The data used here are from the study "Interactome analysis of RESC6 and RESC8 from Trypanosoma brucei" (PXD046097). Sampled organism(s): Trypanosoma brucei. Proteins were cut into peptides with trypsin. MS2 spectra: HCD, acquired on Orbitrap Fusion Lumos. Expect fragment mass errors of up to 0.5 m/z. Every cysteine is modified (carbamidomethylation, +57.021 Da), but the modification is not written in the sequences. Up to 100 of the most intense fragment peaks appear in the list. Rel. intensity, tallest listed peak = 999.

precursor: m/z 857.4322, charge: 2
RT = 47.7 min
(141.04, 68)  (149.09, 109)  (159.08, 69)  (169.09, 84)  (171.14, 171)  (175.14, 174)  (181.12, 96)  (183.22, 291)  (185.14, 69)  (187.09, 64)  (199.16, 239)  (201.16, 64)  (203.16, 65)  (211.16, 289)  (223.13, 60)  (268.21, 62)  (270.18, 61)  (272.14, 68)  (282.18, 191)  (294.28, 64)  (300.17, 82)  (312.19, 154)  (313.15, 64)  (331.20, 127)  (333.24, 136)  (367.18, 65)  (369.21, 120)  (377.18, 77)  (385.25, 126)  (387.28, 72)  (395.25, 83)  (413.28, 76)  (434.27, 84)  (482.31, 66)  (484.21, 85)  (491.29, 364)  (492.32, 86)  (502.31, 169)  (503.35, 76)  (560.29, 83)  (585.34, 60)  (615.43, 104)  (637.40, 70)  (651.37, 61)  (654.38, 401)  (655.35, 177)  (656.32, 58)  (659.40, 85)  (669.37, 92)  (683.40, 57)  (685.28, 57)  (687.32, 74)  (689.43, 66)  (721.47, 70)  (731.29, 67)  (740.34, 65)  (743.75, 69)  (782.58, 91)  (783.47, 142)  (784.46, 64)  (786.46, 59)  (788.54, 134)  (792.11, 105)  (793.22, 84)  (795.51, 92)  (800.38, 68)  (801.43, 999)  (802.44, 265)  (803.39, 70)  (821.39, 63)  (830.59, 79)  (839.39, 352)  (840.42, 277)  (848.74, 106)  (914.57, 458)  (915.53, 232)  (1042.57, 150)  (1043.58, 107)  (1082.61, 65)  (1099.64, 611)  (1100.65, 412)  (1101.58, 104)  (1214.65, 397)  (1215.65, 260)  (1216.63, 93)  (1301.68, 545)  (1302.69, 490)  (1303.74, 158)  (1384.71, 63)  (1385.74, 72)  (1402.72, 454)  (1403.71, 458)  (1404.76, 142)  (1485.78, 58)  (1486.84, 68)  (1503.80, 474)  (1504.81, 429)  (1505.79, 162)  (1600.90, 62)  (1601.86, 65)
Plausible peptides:
- LPTTSDGQLFYGTGTR | very strong
Modifications: none
Formula: C75H116N20O26
Calculated monoisotopic mass: 1712.8370 Da
Precursor mass error: +7.5 ppm
Explained intensity: 65%
Backbone bonds with an ion: 14 of 15
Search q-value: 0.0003
Protein's organism: Trypanosoma brucei
Order not shown by the fragments: G14-T15
Annotated peaks:
175.14 → y1
183.22 → a2
211.16 → b2
294.28 → b3-H2O
312.19 → b3
333.24 → y3
385.25 → a4
395.25 → b4-H2O
413.28 → b4
434.27 → y4
482.31 → b5-H2O
491.29 → y5
492.32 → y5 M+1
615.43 → b6
637.40 → y6-NH3
651.37 → y12 2+
654.38 → y6
655.35 → y6 M+1
783.47 → y7-H2O or b8-NH3
792.11 → y15-H2O 2+
800.38 → b8
801.43 → y7
802.44 → y7 M+1
848.74 → parent-H2O 2+
914.57 → y8
915.53 → y8 M+1
1042.57 → y9
1082.61 → y10-NH3
1099.64 → y10
1100.65 → y10 M+1
1214.65 → y11
1215.65 → y11 M+1
1301.68 → y12
1302.69 → y12 M+1
1384.71 → y13-H2O
1385.74 → y13-NH3
1402.72 → y13
1403.71 → y13 M+1
1485.78 → y14-H2O
1486.84 → y14-NH3
1503.80 → y14
1504.81 → y14 M+1
1600.90 → y15
1601.86 → y15 M+1